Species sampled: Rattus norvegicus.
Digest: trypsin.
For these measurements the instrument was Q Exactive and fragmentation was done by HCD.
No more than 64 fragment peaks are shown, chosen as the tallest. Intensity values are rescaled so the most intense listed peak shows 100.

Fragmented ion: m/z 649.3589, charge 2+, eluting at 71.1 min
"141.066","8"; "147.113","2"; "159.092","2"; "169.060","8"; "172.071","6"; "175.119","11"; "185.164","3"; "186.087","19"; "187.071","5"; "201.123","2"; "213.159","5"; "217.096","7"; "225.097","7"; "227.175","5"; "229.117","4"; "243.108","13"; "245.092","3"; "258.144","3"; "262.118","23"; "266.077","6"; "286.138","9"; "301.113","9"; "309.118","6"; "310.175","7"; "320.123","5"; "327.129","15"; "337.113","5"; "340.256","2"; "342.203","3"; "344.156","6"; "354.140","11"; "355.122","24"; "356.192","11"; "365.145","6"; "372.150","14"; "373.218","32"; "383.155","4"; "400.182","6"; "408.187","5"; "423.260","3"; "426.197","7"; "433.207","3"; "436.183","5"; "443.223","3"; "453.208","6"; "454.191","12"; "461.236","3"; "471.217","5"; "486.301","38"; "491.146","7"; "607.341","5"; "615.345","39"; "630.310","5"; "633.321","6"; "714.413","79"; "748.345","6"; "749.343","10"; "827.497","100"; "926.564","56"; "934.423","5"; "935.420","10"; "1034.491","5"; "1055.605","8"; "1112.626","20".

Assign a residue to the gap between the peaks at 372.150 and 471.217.
The two peaks differ by 99.067; this matches valine (V), residue mass 99.068.

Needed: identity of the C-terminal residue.
Arginine (R).

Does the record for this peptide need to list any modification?
No, none.

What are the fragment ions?
175.119: y1; 373.218: y3; 486.301: y4; 615.345: y5; 714.413: y6; 827.497: y7; 926.564: y8; 1055.605: y9; 1112.626: y10; 186.087: b2; 243.108: b3; 372.150: b4; 471.217: b5; 356.192: y3-17; 169.060: b2-17; 225.097: b3-18; 354.140: b4-18; 355.122: b4-17; 453.208: b5-18; 454.191: b5-17; 344.156: a4; 443.223: a5; 172.071: internal-NG; 185.164: internal-VI-28; 187.071: internal-GE; 201.123: internal-EV-28; 213.159: internal-VI; 229.117: internal-EV; 286.138: internal-GEV; 301.113: internal-NGE; 342.203: internal-EVI; 400.182: internal-NGEV

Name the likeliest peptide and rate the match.
1. ANGEVIVEIPTR (99%)
Further peaks fit a co-eluting peptide: FNVWDTAGQEK (2+, m/z 647.81): 147.113: y1; 262.118: b2; 461.236: y4; 633.321: y6; 748.345: y7; 934.423: y8